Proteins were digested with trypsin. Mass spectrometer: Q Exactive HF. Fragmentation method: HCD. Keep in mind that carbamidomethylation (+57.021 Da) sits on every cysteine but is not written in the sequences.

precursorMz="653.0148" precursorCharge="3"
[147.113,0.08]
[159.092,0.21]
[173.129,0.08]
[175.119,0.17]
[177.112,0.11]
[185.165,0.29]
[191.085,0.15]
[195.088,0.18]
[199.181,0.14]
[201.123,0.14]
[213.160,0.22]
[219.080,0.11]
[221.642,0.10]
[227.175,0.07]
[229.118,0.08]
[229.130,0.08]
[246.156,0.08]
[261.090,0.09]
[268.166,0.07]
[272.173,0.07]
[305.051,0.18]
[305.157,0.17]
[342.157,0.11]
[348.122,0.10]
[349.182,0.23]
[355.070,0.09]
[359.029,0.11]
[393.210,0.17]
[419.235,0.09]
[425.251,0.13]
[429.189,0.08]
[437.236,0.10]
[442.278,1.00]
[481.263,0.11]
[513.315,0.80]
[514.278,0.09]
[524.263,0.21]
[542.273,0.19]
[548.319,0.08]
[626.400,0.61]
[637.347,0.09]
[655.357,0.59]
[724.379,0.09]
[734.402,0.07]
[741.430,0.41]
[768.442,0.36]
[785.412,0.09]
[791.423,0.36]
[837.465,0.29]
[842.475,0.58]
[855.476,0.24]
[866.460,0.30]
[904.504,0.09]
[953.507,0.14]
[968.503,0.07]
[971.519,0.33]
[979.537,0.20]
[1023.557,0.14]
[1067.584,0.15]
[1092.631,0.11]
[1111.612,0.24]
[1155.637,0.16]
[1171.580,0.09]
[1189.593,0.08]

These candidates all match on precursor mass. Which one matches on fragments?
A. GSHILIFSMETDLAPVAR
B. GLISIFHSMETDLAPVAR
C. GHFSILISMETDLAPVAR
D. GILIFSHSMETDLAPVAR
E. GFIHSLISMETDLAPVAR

Option C: GHFSILISMETDLAPVAR.

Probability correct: 0.99
Peaks accounted for:
442.278  y4
513.315  y5
626.400  y6
655.357  b6
842.475  y8
741.430  y7
768.442  b7
971.519  y9
837.465  b8-18
855.476  b8
524.263  b5-18
542.273  b5
195.088  b2
175.119  y1
191.085  int SM-28
199.181  int IL-28
201.123  int SI
953.507  y9-18
425.251  y4-17
219.080  int SM
342.157  b3
348.122  int SME
221.642  y4^2+
637.347  b6-18
261.090  int ME
419.235  b8-18^2+
514.278  a5
1171.580  y11-18
1189.593  y11
429.189  b4
229.130  y2-17
229.118  int DL
246.156  y2
173.129  int SI-28
968.503  b9-18
227.175  int IL
268.166  int APV